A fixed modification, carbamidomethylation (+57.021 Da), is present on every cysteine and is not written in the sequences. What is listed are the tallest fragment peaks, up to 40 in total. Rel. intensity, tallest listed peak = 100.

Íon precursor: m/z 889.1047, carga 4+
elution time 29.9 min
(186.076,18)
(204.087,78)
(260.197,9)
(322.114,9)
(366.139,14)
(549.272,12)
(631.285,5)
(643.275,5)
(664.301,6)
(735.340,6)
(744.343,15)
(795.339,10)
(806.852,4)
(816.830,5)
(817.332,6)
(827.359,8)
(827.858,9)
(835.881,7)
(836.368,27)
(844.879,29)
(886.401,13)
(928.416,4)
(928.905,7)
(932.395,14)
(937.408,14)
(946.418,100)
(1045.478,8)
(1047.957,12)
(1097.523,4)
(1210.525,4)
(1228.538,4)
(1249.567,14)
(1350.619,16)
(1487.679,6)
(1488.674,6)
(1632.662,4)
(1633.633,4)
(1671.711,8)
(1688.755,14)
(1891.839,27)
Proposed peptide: SN[Glycan:HexNAc2Hex9]HTGFLHMDCEIK, high, 90%
Modified residues: an N-glycan of composition HexNAc2Hex9 on N2
Formula: C141H225N23O78S2
Error: +3.1 ppm
Share of listed intensity explained: 76%
Bond coverage: 9 of 13
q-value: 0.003
Protein: Inactive rhomboid protein 2 (RHBDF2, Q6PJF5)
Protein's organism: Homo sapiens
Measured neutral mass: 3552.390 Da
Residues whose order the peaks leave open: S1-N2, G5-F6, C11-E12, I13-K14
Matched peaks:
- y2, 260.20
- y4, 549.27
- y5, 664.30
- y6, 795.34
- y7, 932.40
- y8, 1045.48
- y10, 1249.57
- y11, 1350.62
- y12, 1487.68
- y12^2, 744.34
- y12-H2O^2, 735.34
- b3-NH3, 322.11
- oxonium HexNAc-H2O, 186.08
- oxonium HexNAc, 204.09
- oxonium HexHexNAc, 366.14
- Y1^3, 631.29
- Y0^2, 844.88
- Y1^2, 946.42
- Y2^2, 1047.96
- Y0, 1688.76
- Y1, 1891.84
- y12 isotope, 1488.67

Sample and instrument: Origin (species): Homo sapiens. Recorded for this sample: material: cells (anti-HA immunoprecipitate); genotype: HA-iRhom2 wild type; treatment: GFP control; medium: DMEM high glucose with 10% FBS; extract: anti-HA pull-down, on-bead tryptic digest. Proteins were cut into peptides with trypsin. Fragment spectra were generated by HCD and measured on Q Exactive.